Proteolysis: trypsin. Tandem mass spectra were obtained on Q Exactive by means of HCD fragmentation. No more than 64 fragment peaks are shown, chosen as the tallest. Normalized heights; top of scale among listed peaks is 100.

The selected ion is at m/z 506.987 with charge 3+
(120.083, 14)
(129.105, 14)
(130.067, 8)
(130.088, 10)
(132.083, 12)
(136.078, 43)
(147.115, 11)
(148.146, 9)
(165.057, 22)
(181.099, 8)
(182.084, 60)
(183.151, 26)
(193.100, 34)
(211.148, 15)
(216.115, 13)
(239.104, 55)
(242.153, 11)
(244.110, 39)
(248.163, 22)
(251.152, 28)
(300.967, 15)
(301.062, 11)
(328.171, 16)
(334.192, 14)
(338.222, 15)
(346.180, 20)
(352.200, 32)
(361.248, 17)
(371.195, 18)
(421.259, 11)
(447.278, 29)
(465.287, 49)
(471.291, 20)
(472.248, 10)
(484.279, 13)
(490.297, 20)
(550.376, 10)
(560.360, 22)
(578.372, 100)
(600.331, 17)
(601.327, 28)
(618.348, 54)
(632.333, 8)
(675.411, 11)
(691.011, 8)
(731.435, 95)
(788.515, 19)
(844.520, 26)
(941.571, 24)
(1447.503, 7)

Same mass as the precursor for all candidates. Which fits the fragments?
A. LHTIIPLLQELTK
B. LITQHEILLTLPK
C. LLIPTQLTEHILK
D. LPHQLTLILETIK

Answer: A
Ion matches (b and y): 15 for A, 1 for B, 1 for C and 4 for D.

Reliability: 99%
Peak labels:
147.115  y1
248.163  y2
361.248  y3
490.297  y4
618.348  y5
731.435  y6
844.520  y7
941.571  y8
471.291  y8++
251.152  b2
352.200  b3
465.287  b4
578.372  b5
675.411  b6
338.222  b6++
788.515  b7
129.105  y1-H2O
130.088  y1-NH3
600.331  y5-H2O
601.327  y5-NH3
334.192  b3-H2O
447.278  b4-H2O
560.360  b5-H2O
550.376  a5
242.153  internal LQ
371.195  internal LQE
484.279  internal LLQE